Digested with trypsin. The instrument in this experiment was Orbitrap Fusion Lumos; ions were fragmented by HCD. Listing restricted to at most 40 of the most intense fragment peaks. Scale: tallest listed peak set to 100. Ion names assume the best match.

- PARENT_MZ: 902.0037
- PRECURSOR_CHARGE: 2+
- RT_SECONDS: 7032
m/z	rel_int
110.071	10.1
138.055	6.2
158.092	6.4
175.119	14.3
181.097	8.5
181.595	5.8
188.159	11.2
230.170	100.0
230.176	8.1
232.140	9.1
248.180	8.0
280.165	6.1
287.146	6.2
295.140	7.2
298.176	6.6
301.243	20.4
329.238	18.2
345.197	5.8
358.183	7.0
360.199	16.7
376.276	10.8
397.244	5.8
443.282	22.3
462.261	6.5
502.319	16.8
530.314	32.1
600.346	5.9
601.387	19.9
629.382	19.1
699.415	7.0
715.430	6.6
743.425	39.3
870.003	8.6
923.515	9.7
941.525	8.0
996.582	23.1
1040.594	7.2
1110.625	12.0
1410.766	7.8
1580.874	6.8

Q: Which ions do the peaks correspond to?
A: y1 +R (175.119) | y2 +G (232.140) | b1 +(+229.16)-V (329.238) | b2 +N (443.282) | b3 +S (530.314) | b4 +V (629.382) | b5 +N (743.425) | b7 +PT (941.525) | b8 +V (1040.594) | y1-NH3 (158.092) | y6-CH4SO (600.346) | y7-CH4SO (699.415) | y10-CH4SO (996.582) | y11-CH4SO (1110.625) | y14-CH4SO (1410.766) | b7-H2O (923.515) | a1 (301.243) | a3 (502.319) | a4 (601.387) | a5 (715.430) | p-CH4SO 2+ (870.003) | int(PTV-H2O) (280.165) | int(PTV) (298.176) | int(PTVV) (397.244) | intact tag (230.170)

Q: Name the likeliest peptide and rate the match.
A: (+229.16)-VNSVNPTVVLTAM(+15.99)GR 99%

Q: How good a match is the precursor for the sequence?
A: The calculated value is m/z 902.0034, and the resulting error is +0.3 ppm.